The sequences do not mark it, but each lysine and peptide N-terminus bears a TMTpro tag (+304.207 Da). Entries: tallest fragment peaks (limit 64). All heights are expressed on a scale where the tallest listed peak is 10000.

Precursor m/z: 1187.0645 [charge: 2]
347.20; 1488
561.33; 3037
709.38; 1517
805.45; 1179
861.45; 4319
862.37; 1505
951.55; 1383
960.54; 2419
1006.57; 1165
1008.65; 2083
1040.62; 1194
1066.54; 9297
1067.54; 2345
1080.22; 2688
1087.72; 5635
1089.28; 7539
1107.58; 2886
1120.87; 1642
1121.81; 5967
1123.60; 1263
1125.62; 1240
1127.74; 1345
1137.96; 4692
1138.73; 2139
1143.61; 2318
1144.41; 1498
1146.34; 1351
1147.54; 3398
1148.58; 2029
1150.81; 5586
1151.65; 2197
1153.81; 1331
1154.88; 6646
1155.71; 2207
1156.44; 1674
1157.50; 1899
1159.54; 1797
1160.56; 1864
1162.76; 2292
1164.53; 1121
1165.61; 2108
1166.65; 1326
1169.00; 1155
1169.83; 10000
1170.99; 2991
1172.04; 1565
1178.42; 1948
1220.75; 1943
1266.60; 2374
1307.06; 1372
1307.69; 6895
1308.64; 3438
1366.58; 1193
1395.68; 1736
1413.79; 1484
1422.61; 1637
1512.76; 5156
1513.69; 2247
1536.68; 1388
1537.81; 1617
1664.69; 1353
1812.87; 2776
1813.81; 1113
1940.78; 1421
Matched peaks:
| m/z | ion |
|---|---|
| 347.20 | y3+ |
| 561.33 | y5+ |
| 709.38 | b3+ |
| 861.45 | y8+ |
| 862.37 | y8+ M+1 |
| 951.55 | b5+ |
| 960.54 | y9+ |
| 1066.54 | b6+ |
| 1067.54 | b6+ M+1 |
| 1107.58 | y10+ |
| 1162.76 | b7-NH3+ |
| 1178.42 | parent-H2O++ |
| 1266.60 | b8+ |
| 1307.69 | y12+ |
| 1308.64 | y12+ M+1 |
| 1395.68 | b9-H2O+ |
| 1413.79 | b9+ |
| 1422.61 | y13+ |
| 1512.76 | b10+ |
| 1513.69 | b10+ M+1 |
| 1536.68 | y14+ |
| 1537.81 | y14+ M+1 |
| 1664.69 | y15+ |
| 1812.87 | b13+ |
| 1813.81 | b13+ M+1 |
| 1940.78 | y17+ |
Possible sequences:
1. QFEQNDLSFVGQDVDGDR	99%
Calculated mass: 2372.1205 Da
Precursor mass error: -2.6 ppm
Matched intensity: 41%
Bonds covered: 10 of 17
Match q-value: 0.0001
Species: Homo sapiens
Neutral mass: 2372.114 Da
Order not fixed by the main ion series: F2-E3, L7-S8, G11-D13, V14-D15, G16-R18

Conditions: Sample source (organism): Homo sapiens. Recorded for this sample: strain: HEK293T; material: cultured cells; extract: AHA-labelled newly synthesized proteins, streptavidin enrichment. The protease used was trypsin. Instrument = Orbitrap Fusion Lumos; fragmentation = CID. Fragment masses are of low resolution, good to about 0.5 m/z.